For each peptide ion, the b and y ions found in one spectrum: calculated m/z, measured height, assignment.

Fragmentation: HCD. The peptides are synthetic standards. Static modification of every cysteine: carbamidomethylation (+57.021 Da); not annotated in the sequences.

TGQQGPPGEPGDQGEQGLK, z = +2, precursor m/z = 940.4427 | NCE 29
{147.113, 350} "y1"
{159.076, 343} "b2"
{287.135, 1544} "b3"
{317.218, 787} "y3"
{415.194, 1155} "b4"
{445.277, 601} "y4"
{472.215, 1763} "b5"
{631.341, 912} "y6"
{704.839, 7788} "y14²⁺"
{733.350, 1381} "y15²⁺"
{759.400, 1332} "y7"
{797.379, 1002} "y16²⁺"
{852.385, 3303} "b9"
{861.408, 609} "y17²⁺"
{931.448, 1427} "y9"
{1028.501, 10000} "y10"
{1157.543, 414} "y11"
{1214.565, 1234} "y12"
{1311.618, 2593} "y13"
{1408.670, 4390} "y14"
{1465.692, 3496} "y15"

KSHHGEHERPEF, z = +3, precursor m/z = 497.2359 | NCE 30
{166.086, 709} "y1"
{216.134, 316} "b2"
{245.630, 267} "b4²⁺"
{392.182, 482} "y3"
{407.191, 808} "b7²⁺"
{407.696, 2184} "y6²⁺"
{490.252, 420} "b4"
{500.728, 1302} "y8²⁺"
{548.283, 852} "y4"
{569.257, 6475} "y9²⁺"
{637.787, 2981} "y10²⁺"
{662.811, 682} "b11²⁺"
{677.325, 2206} "y5"
{681.303, 10000} "y11²⁺"
{814.384, 1365} "y6"
{943.427, 375} "y7"
{1000.448, 1895} "y8"
{1137.507, 495} "y9"

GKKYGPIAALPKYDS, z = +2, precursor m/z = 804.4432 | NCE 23
{186.124, 1104} "b2"
{314.219, 1249} "b3"
{384.140, 340} "y3"
{477.282, 1694} "b4"
{512.235, 382} "y4"
{534.303, 957} "b5"
{548.829, 169} "b11²⁺"
{609.288, 6709} "y5"
{612.877, 2450} "b12²⁺"
{694.408, 3984} "b13²⁺"
{711.885, 3477} "y13²⁺"
{722.372, 1185} "y6"
{744.440, 850} "b7"
{751.922, 10000} "b14²⁺"
{775.932, 210} "y14²⁺"
{793.409, 836} "y7"
{815.477, 939} "b8"
{864.446, 754} "y8"
{886.515, 1089} "b9"
{977.530, 107} "y9"
{999.599, 5132} "b10"
{1074.583, 957} "y10"
{1131.604, 1489} "y11"
{1224.746, 307} "b12"
{1294.668, 1425} "y12"
{1422.763, 225} "y13"

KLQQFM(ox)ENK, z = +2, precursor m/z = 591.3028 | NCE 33
{147.113, 5768} "y1"
{242.186, 3977} "b2"
{261.156, 10000} "y2"
{370.245, 2988} "b3"
{390.198, 2658} "y3"
{498.303, 2240} "b4"
{537.234, 3530} "y4"
{645.372, 3592} "b5"
{684.302, 4762} "y5"
{792.407, 1413} "b6"
{812.361, 4652} "y6"
{921.450, 2337} "b7"
{940.419, 5191} "y7"
{1035.493, 1795} "b8"
{1053.503, 6160} "y8"

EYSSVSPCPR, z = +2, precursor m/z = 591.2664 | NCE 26
{175.119, 46} "y1"
{272.172, 475} "y2"
{293.113, 1144} "b2"
{308.647, 160} "y5²⁺"
{358.181, 68} "y6²⁺"
{380.145, 298} "b3"
{401.697, 24} "y7²⁺"
{432.202, 112} "y3"
{445.213, 117} "y8²⁺"
{467.177, 177} "b4"
{526.745, 70} "y9²⁺"
{529.255, 4670} "y4"
{566.246, 194} "b5"
{616.287, 10000} "y5"
{653.278, 104} "b6"
{715.356, 2374} "y6"
{802.388, 1838} "y7"
{889.420, 4092} "y8"
{1052.483, 76} "y9"

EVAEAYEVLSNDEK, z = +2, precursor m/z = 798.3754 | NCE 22
{147.113, 571} "y1"
{229.118, 2749} "b2"
{276.155, 657} "y2"
{300.155, 1913} "b3"
{391.182, 890} "y3"
{429.198, 2063} "b4"
{500.235, 2430} "b5"
{505.225, 2098} "y4"
{592.257, 7876} "y5"
{648.801, 524} "y11²⁺"
{663.298, 2308} "b6"
{684.320, 1904} "y12²⁺"
{705.341, 6895} "y6"
{792.341, 1885} "b7"
{804.410, 4441} "y7"
{891.409, 2615} "b8"
{933.452, 7085} "y8"
{1004.494, 1912} "b9"
{1091.526, 509} "b10"
{1096.516, 10000} "y9"
{1167.553, 6187} "y10"
{1296.595, 3193} "y11"
{1320.595, 197} "b12"
{1367.633, 4858} "y12"

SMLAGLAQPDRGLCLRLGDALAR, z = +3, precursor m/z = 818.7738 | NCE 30
{175.119, 2952} "y1"
{219.080, 1948} "b2"
{332.164, 1614} "b3"
{430.277, 5938} "y4"
{460.222, 308} "b5"
{545.304, 268} "y5"
{573.307, 343} "b6"
{644.344, 342} "b7"
{715.410, 367} "y7"
{735.920, 5293} "y13²⁺"
{772.402, 408} "b8"
{870.456, 719} "b16²⁺"
{941.507, 341} "y17²⁺"
{984.482, 781} "b10"
{1013.022, 10000} "b19²⁺"
{1140.601, 2871} "b22²⁺"

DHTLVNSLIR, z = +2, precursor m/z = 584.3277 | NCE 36
{175.119, 1920} "y1"
{253.093, 10000} "b2"
{288.203, 262} "y2"
{354.141, 1758} "b3"
{401.287, 198} "y3"
{467.225, 340} "b4"
{488.319, 544} "y4"
{497.272, 101} "b9²⁺"
{526.814, 199} "y9²⁺"
{602.362, 2102} "y5"
{701.430, 3450} "y6"
{767.368, 42} "b7"
{814.515, 4241} "y7"
{915.562, 6128} "y8"

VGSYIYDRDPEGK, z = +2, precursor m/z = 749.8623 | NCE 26
{147.113, 472} "y1"
{157.097, 399} "b2"
{204.134, 3445} "y2"
{244.129, 714} "b3"
{333.177, 312} "y3"
{407.193, 827} "b4"
{430.230, 10000} "y4"
{490.228, 60} "y8²⁺"
{520.277, 577} "b5"
{535.251, 45} "b9²⁺"
{545.257, 226} "y5"
{546.770, 333} "y9²⁺"
{628.301, 916} "y10²⁺"
{648.299, 94} "b11²⁺"
{671.817, 1722} "y11²⁺"
{676.810, 112} "b12²⁺"
{700.328, 1991} "y12²⁺"
{701.358, 1519} "y6"
{798.367, 531} "b7"
{816.385, 1014} "y7"
{954.468, 205} "b8"
{979.448, 3191} "y8"
{1069.495, 7305} "b9"
{1092.532, 1345} "y9"
{1166.548, 99} "b10"
{1255.595, 265} "y10"
{1295.590, 1471} "b11"
{1342.627, 121} "y11"
{1352.612, 358} "b12"
{1399.649, 174} "y12"

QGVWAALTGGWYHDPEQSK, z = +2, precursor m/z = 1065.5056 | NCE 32
{186.087, 1918} "b2"
{234.145, 836} "y2"
{285.156, 5723} "b3"
{362.203, 844} "y3"
{471.235, 803} "b4"
{491.246, 331} "y4"
{542.272, 1370} "b5"
{588.299, 10000} "y5"
{613.309, 1439} "b6"
{703.326, 1912} "y6"
{714.346, 253} "b13²⁺"
{840.385, 1854} "y7"
{923.431, 429} "y16²⁺"
{1003.448, 1561} "y8"
{1246.549, 360} "y10"
{1303.570, 1742} "y11"
{1404.618, 1572} "y12"
{1517.702, 341} "y13"

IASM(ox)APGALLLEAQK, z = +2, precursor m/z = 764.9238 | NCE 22
{147.113, 258} "y1"
{185.128, 270} "b2"
{346.208, 922} "y3"
{419.196, 493} "b4"
{475.251, 337} "y4"
{490.233, 3538} "b5"
{588.335, 496} "y5"
{629.347, 268} "y12²⁺"
{672.863, 3433} "y13²⁺"
{701.419, 375} "y6"
{708.382, 882} "y14²⁺"
{814.503, 271} "y7"
{941.512, 847} "b10"
{1039.615, 10000} "y10"
{1054.597, 394} "b11"
{1110.652, 1724} "y11"

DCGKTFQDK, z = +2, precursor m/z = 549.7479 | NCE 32
{147.113, 9282} "y1"
{276.065, 4421} "b2"
{412.219, 5068} "y7²⁺"
{492.234, 10000} "y8²⁺"
{823.431, 5830} "y7"
{837.356, 3909} "b7"